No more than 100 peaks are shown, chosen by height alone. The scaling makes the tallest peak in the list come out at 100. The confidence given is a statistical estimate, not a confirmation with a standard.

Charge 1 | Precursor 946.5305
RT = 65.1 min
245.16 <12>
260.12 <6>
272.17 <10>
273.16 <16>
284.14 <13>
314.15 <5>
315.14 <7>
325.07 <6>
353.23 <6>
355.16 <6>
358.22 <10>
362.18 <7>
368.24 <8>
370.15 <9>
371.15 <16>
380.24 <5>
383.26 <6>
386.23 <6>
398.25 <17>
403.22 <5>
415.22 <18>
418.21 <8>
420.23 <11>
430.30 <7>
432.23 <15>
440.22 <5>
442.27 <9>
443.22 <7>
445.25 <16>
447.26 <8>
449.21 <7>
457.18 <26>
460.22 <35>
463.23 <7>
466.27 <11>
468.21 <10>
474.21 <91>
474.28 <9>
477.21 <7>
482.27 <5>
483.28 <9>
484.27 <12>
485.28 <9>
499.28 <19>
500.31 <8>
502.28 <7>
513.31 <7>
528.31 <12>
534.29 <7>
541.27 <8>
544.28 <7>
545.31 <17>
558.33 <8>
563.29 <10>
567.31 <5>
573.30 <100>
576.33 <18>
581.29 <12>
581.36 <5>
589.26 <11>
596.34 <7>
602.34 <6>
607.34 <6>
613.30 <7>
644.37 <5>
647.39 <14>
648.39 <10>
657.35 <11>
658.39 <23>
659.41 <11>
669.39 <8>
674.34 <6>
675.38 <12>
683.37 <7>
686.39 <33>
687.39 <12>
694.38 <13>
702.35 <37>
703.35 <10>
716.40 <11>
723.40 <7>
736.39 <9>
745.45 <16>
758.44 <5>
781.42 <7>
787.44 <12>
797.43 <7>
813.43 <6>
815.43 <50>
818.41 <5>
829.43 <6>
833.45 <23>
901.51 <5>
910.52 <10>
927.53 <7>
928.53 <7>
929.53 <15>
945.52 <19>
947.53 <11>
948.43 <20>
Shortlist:
1) PLFSQLEI | 60%
2) IPFSGALEL | 30%
The evidence is split between these peptides.
Measured neutral mass: 945.523 Da
Matched peaks, assuming the first: y4 (502.28), y6 (736.39), b3 (358.22), b4 (445.25), b5 (573.30), b6 (686.39), b7 (815.43), y4-H2O (484.27), b7-H2O (797.43), a5 (545.31), a6 (658.39), a7 (787.44), precursor-NH3 (929.53), a6+i (659.41), b6+i (687.39)

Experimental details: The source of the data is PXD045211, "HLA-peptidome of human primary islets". Organism(s): Homo sapiens. Sample details: material: pancreatic islets; clinical group: non-diabetic donor; treatment: none (untreated); extract: HLA class I-bound peptides (W6/32 immunoprecipitation). These peptides were analyzed without prior protease digestion. What were the spectra measured on? timsTOF SCP.